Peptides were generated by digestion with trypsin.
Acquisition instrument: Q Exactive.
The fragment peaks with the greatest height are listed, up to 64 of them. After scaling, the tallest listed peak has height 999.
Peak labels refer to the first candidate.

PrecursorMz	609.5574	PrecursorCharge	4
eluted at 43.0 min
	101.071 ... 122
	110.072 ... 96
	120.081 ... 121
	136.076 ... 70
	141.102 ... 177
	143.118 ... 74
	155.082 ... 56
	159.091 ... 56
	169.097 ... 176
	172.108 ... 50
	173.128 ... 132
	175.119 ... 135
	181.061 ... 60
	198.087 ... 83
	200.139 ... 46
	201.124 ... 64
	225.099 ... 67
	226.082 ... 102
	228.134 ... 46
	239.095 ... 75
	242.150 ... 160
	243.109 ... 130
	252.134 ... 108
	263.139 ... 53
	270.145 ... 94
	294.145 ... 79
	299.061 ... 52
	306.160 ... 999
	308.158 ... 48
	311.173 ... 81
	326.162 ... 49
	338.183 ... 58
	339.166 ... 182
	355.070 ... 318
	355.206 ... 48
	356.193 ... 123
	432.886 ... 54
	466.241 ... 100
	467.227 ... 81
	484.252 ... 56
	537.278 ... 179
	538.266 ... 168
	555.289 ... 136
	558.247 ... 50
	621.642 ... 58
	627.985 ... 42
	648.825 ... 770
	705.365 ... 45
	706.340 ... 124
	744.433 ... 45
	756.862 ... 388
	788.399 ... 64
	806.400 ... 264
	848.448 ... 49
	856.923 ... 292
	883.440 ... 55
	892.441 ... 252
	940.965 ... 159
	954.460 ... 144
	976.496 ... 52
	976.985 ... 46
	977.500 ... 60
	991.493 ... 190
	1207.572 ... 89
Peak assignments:
306.160 → y2
648.825 → y9++
756.862 → y11++
856.923 → y13++
806.400 → y12++
892.441 → y14++
339.166 → b3-NH3
537.278 → b5-H2O
141.102 → int AP-CO
169.097 → int AP
538.266 → b5-NH3
242.150 → int LQ
940.965 → y15++
954.460 → y7
555.289 → b5
175.119 → y1
173.128 → int TV-CO
243.109 → b2
706.340 → y10++
356.193 → b3
101.071 → a1
252.134 → int PAT-H2O
226.082 → b2-NH3
466.241 → b4-H2O
110.072 → imm(H)
270.145 → int PAT
467.227 → b4-NH3
225.099 → b2-H2O
201.124 → int TV
338.183 → b3-H2O
484.252 → b4
159.091 → imm(W)
883.440 → y14-H2O++
432.886 → y9+++
558.247 → y4
200.139 → int NL-CO
228.134 → int NL
705.365 → b7-H2O
Best candidate: QNLQAPATVTDWRPWLHDMR (prob. 99%)
Modified residues: none
Chemical formula: C108H163N33O30S
Calculated monoisotopic mass: 2434.1964 Da
Share of listed intensity explained: 76%
Bonds covered: 14 of 19
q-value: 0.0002
Measured neutral mass: 2434.200 Da